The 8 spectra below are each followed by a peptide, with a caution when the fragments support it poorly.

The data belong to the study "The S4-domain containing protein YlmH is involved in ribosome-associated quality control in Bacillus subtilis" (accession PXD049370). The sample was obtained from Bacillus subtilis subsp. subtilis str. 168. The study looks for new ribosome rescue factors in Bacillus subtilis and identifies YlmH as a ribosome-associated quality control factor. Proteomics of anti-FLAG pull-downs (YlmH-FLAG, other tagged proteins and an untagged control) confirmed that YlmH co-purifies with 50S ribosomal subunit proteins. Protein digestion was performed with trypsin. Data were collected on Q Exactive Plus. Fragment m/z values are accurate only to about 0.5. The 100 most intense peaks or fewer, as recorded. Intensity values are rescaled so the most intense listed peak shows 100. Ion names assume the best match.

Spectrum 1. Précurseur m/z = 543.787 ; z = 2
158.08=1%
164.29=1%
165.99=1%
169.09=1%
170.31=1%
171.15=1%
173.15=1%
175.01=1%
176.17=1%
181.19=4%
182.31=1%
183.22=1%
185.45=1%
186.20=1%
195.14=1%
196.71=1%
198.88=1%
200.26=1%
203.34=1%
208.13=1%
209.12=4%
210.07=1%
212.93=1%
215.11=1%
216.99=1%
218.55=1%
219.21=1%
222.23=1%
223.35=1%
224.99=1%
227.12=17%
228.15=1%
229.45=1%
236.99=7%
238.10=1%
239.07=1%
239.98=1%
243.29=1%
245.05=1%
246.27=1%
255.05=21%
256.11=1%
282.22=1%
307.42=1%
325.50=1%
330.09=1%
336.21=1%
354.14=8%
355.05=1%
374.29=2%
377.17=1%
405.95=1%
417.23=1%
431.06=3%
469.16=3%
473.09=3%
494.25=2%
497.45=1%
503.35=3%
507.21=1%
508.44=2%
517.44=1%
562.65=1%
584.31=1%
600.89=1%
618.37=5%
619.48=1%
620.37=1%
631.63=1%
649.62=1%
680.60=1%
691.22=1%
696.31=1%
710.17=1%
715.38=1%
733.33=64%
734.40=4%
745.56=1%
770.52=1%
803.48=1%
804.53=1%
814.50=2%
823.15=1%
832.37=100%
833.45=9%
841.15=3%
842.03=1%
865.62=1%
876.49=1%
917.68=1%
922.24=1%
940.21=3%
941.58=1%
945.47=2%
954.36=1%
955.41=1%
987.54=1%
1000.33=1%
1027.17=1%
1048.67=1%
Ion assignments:
227.12	a2+
236.99	b2-H2O+
255.05	b2+
354.14	b3+
355.05	b3+ M+1
469.16	b4+
473.09	y9++
503.35	y5+
618.37	y6+
619.48	y6+ M+1
733.33	y7+
734.40	y7+ M+1
832.37	y8+
833.45	y8+ M+1
841.15	b8+
842.03	b8+ M+1
940.21	b9+
Candidate sequences:
- [Acetyl]-VLVDDEGAVK	60%

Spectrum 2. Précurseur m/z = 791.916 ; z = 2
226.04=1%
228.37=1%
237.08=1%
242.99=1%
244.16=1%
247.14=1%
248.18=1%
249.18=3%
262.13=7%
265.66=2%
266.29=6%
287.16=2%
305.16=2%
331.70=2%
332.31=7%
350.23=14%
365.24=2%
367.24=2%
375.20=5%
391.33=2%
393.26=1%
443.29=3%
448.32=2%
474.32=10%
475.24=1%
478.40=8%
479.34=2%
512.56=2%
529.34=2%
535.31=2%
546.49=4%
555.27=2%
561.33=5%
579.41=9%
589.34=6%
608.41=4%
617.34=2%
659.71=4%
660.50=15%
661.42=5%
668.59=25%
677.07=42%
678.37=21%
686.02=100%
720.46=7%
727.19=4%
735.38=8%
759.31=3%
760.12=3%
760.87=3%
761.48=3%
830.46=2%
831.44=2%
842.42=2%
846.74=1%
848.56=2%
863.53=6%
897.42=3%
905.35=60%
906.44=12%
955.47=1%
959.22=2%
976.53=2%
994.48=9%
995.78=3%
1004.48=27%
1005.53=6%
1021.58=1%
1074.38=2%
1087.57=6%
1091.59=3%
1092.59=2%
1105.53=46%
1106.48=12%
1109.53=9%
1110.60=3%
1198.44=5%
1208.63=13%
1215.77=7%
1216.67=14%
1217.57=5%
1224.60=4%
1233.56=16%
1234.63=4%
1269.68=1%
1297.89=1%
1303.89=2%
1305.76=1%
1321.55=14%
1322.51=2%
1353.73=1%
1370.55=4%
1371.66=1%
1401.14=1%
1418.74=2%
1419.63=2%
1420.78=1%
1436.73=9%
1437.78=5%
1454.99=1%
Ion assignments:
262.13	y2+
332.31	b3-H2O+
350.23	b3+
375.20	y3+
474.32	y4+
475.24	y4+ M+1
478.40	b4+
479.34	b4+ M+1
561.33	b5-H2O+
579.41	b5+
589.34	y5+
617.34	y11++
660.50	b6-H2O+
677.07	y12-H2O++
678.37	b6+
686.02	y12++
720.46	y6+
735.38	b7+
863.53	b8+
905.35	y8+
906.44	y8+ M+1
994.48	b9+
1004.48	y9+
1005.53	y9+ M+1
1087.57	y10-H2O+
1091.59	b10-H2O+
1105.53	y10+
1106.48	y10+ M+1
1109.53	b10+
1110.60	b10+ M+1
1208.63	b11+
1216.67	y11-NH3+
1217.57	y11-NH3+ M+1
1233.56	y11+
1234.63	y11+ M+1
1321.55	b12+
1322.51	b12+ M+1
1436.73	b13+
1437.78	b13+ M+1
Candidate sequences:
- LVHQTVGQMN[Deamidated]VIDK	99%
Monoisotopic mass: 1581.8185 Da; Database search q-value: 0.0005; Residues the ladder does not order: L1-V2

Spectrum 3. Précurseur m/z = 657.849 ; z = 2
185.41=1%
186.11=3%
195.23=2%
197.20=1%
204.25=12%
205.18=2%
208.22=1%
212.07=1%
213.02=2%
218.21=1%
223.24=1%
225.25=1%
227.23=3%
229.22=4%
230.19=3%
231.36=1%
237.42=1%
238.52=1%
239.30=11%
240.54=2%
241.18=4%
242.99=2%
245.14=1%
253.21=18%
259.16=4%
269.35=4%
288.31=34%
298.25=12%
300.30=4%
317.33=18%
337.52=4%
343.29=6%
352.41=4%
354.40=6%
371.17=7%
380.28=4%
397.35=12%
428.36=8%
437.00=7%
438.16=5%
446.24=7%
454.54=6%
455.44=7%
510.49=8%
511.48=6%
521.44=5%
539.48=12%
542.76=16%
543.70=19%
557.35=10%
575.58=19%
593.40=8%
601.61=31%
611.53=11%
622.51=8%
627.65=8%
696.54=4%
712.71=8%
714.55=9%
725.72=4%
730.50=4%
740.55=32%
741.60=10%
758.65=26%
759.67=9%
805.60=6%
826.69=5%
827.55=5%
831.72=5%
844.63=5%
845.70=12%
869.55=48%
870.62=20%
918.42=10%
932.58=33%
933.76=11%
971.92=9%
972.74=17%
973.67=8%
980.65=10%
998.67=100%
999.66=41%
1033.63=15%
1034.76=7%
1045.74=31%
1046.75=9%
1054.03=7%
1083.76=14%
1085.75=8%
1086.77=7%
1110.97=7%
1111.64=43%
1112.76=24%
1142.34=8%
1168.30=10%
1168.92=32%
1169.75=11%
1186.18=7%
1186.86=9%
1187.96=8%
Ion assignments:
204.25	y2+
288.31	y5++
300.30	y3-NH3+
317.33	y3+
380.28	b3-NH3+
397.35	b3+
428.36	y4-H2O+
446.24	y4+
510.49	b4+
593.40	b5-H2O+
611.53	b5+
740.55	b6+
741.60	b6+ M+1
805.60	y7+
869.55	b7+
870.62	b7+ M+1
980.65	b8-H2O+
998.67	b8+
999.66	b8+ M+1
1033.63	y9+
1034.76	y9+ M+1
1111.64	b9+
1112.76	b9+ M+1
Candidate sequences:
- [Delta:H(2)C(2)]-VRDLTEEELGK	85%
Monoisotopic mass: 1313.6827 Da; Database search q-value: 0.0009; Residues the ladder does not order: V1-R2, G10-K11

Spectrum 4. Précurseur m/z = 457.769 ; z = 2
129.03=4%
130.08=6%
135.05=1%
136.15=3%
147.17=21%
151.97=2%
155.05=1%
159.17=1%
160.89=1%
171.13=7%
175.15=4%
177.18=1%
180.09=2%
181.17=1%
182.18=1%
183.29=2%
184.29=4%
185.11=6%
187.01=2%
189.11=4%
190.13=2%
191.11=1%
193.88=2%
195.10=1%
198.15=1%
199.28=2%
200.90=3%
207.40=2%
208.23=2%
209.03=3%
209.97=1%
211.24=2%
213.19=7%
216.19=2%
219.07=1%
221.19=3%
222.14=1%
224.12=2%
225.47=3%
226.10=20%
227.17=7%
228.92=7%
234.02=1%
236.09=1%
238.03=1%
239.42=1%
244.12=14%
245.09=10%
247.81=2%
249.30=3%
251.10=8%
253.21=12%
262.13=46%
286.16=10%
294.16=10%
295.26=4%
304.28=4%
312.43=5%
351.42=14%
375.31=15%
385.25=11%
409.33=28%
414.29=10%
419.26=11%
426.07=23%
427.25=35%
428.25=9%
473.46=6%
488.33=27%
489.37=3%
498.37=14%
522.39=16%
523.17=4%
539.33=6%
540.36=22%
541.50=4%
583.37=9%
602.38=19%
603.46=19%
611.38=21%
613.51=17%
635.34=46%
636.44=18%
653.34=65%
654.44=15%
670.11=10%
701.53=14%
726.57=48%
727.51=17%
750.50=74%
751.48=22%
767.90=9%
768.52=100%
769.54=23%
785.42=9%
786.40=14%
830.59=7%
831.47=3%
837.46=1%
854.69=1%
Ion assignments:
130.08	y1-NH3+
147.17	y1+
262.13	y2+
294.16	b2-H2O+
375.31	y3+
409.33	b3-H2O+
427.25	b3+
428.25	b3+ M+1
488.33	y4+
489.37	y4+ M+1
522.39	b4-H2O+
540.36	b4+
541.50	b4+ M+1
603.46	y5+
635.34	b5-H2O+
653.34	b5+
654.44	b5+ M+1
750.50	b6-H2O+
768.52	b6+
769.54	b6+ M+1
Candidate sequences:
- [Acetyl]-IRDIIDK	90%
Monoisotopic mass: 913.5233 Da; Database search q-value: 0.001; Residues the ladder does not order: I1-R2

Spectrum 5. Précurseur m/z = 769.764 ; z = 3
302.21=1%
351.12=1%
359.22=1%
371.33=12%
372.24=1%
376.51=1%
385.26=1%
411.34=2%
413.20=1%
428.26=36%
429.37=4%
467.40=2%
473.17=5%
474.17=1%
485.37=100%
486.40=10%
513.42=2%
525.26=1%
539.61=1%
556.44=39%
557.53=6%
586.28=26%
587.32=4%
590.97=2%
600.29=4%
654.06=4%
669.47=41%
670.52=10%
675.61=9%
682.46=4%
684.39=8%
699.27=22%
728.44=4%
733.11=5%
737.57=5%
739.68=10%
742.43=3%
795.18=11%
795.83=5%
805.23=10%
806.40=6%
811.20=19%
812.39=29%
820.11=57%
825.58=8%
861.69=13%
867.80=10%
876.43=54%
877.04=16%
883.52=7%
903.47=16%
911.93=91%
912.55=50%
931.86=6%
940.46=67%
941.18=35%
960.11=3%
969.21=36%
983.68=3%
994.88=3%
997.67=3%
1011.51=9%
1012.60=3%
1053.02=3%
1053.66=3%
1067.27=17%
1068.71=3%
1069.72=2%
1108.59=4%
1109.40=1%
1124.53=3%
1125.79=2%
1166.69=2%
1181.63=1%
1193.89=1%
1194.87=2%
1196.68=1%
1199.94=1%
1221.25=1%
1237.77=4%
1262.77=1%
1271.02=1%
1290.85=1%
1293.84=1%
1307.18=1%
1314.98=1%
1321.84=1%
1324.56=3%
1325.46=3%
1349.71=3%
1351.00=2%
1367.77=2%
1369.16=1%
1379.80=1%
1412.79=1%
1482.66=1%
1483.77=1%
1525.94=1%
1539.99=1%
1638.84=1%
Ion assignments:
371.33	y3+
372.24	y3+ M+1
428.26	y4+
429.37	y4+ M+1
473.17	b5+
474.17	b5+ M+1
485.37	y5+
486.40	y5+ M+1
556.44	y6+
557.53	y6+ M+1
586.28	b6+
587.32	b6+ M+1
600.29	y13++
654.06	b13-H2O++
669.47	y7+
670.52	y7+ M+1
675.61	y15-H2O++
684.39	y15++
699.27	b7+
733.11	b15-H2O++
739.68	y16-H2O++
805.23	y17++
811.20	b17-H2O++
812.39	b8+
820.11	b17++
825.58	y9+
861.69	y18++
876.43	b18++
903.47	b19-NH3++ or b19-H2O++
911.93	b19++
940.46	b20++ or b9+
960.11	b21-H2O++
969.21	b21++
983.68	y11+
1067.27	b23++
1108.59	b11+
1109.40	b11+ M+1
1324.56	b13+
1325.46	b13+ M+1
1349.71	y15-H2O+
Candidate sequences:
- [Delta:H(2)C(2)]-FGAGNILLKPASEGTGVIAGGPVR	85%
Monoisotopic mass: 2306.2747 Da; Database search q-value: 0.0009; Residues the ladder does not order: F1-N5, P10-A11, S12-E13, G14-T15, G16-V17, P22-V23

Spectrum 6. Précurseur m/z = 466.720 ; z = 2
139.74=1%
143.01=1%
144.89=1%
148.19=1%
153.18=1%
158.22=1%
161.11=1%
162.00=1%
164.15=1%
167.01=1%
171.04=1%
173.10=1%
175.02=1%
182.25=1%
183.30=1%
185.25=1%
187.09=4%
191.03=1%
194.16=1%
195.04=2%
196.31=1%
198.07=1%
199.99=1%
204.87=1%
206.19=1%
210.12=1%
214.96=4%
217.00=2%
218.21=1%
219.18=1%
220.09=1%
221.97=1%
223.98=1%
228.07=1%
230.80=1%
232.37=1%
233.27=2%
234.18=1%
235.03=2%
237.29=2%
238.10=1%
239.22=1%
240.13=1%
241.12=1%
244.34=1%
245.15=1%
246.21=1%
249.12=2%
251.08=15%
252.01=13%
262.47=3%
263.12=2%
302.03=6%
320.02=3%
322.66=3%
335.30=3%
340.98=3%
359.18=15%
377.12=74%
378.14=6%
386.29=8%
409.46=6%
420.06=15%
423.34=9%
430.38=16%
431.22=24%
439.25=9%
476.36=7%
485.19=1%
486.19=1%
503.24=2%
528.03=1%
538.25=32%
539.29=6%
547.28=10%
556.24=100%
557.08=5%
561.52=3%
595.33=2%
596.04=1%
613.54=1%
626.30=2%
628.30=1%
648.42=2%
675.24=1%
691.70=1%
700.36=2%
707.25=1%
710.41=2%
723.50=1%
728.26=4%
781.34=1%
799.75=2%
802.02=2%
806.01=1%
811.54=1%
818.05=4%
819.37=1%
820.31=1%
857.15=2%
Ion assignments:
187.09	y2-H2O+
302.03	y3-H2O+
320.02	y3+
359.18	y4-H2O+
377.12	y4+
378.14	y4+ M+1
386.29	b4+
439.25	b5-H2O+
476.36	y5+
538.25	b6-H2O+
547.28	y6+
556.24	b6+
557.08	b6+ M+1
648.42	y7+
728.26	b8+
Candidate sequences:
- GLNTAVGDEG	99%
Monoisotopic mass: 931.4247 Da; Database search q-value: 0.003; Residues the ladder does not order: G1-N3, E9-G10

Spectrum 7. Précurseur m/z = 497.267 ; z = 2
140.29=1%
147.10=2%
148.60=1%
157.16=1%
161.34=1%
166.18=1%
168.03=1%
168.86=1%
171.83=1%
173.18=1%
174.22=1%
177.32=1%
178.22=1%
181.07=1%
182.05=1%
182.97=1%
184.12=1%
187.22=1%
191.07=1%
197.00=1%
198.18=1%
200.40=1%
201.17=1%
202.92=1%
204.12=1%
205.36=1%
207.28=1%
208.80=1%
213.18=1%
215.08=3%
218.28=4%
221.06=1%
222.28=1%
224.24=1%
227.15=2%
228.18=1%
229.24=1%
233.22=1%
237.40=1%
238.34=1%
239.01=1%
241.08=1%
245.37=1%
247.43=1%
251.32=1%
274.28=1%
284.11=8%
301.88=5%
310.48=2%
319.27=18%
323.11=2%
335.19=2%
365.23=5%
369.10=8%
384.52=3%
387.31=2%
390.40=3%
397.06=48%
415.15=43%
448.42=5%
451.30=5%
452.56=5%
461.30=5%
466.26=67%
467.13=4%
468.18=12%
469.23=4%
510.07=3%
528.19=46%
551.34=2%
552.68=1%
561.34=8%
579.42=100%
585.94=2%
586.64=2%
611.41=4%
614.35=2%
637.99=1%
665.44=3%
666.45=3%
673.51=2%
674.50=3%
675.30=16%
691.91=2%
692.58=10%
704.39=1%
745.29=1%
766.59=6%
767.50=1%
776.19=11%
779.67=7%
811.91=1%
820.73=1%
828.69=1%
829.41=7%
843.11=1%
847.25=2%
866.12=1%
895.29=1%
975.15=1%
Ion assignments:
215.08	b2+
218.28	y2+
284.11	b3-H2O+
301.88	b3+
319.27	y3+
390.40	y7++
397.06	b4-H2O+
415.15	b4+
448.42	y4-H2O+
466.26	y4+
467.13	y4+ M+1
528.19	b5+
561.34	y5-H2O+
579.42	y5+
674.50	y6-H2O+
675.30	b6+
692.58	y6+
776.19	b7+
829.41	b8-H2O+
847.25	b8+
Candidate sequences:
- [Formyl]-GESLIFTAK	85%
Monoisotopic mass: 992.5179 Da; Residues the ladder does not order: G1-E2

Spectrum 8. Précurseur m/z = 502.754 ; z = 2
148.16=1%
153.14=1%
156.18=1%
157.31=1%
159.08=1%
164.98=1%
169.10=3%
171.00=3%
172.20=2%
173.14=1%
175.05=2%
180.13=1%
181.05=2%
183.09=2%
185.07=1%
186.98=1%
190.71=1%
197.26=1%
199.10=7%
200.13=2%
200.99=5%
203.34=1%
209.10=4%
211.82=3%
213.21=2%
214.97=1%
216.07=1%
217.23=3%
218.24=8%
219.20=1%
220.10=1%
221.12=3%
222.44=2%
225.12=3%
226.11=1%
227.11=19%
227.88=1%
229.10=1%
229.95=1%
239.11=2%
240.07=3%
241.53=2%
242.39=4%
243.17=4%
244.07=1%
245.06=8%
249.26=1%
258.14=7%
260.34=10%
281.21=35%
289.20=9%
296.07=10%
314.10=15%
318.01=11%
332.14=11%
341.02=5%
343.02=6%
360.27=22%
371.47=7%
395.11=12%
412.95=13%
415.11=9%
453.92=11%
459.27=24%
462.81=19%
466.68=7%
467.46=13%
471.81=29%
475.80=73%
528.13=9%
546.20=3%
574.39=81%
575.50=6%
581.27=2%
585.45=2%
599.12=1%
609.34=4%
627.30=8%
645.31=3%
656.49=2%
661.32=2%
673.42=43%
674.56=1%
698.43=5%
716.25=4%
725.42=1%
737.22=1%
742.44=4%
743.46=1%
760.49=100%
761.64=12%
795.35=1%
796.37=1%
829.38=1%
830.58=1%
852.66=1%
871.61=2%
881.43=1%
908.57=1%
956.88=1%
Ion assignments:
175.05	y1+
217.23	a2+
227.11	b2-H2O+
245.06	b2+
289.20	y2+
314.10	b3-H2O+
332.14	b3+
360.27	y3+
459.27	y4+
546.20	b5+
574.39	y5+
575.50	y5+ M+1
627.30	b6-H2O+
645.31	b6+
673.42	y6+
674.56	y6+ M+1
698.43	b7-H2O+
716.25	b7+
742.44	y7-H2O+
743.46	y7-H2O+ M+1
760.49	y7+
761.64	y7+ M+1
Candidate sequences:
- [Acetyl]-TTSVDVANR	75%